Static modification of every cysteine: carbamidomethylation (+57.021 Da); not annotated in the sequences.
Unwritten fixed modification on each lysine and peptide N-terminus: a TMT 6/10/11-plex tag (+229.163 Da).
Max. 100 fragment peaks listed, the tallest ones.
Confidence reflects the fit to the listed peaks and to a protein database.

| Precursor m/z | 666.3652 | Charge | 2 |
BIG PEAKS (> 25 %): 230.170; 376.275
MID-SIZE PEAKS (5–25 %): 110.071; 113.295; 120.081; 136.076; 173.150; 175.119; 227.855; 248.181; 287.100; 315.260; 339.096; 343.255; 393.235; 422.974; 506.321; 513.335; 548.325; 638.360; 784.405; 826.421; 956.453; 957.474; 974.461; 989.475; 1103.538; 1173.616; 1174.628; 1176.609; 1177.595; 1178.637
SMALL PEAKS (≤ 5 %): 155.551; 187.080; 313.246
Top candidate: IYYN(+0.98)GDK
Confidence: 95%
PTMs: deamidation on N4; Molecular formula: C56[13C]8H96N10[15N]2O18; Calculated monoisotopic mass: 1330.7175 Da; Error: -1.2 ppm; Matched intensity: 53%; Backbone bonds with an ion: 4 of 6; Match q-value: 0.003; Observed mass: 1330.716 Da
Matched peaks: {"376.275": "y_1 +K", "548.325": "y_3 +GD", "826.421": "y_5 +YN(+0.98)", "989.475": "y_6 +Y", "343.255": "b_1 +I", "506.321": "b_2 +Y", "784.405": "b_4 +YN(+0.98)", "956.453": "b_6 +GD", "315.260": "a_1", "136.076": "immonium Y", "230.170": "cleaved tag"}

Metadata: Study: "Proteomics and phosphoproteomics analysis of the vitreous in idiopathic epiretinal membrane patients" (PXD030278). The sample was prepared from Homo sapiens. The sample: material: vitreous humor. Digestion: trypsin. Fragment spectra were generated by HCD and measured on Orbitrap Exploris 480.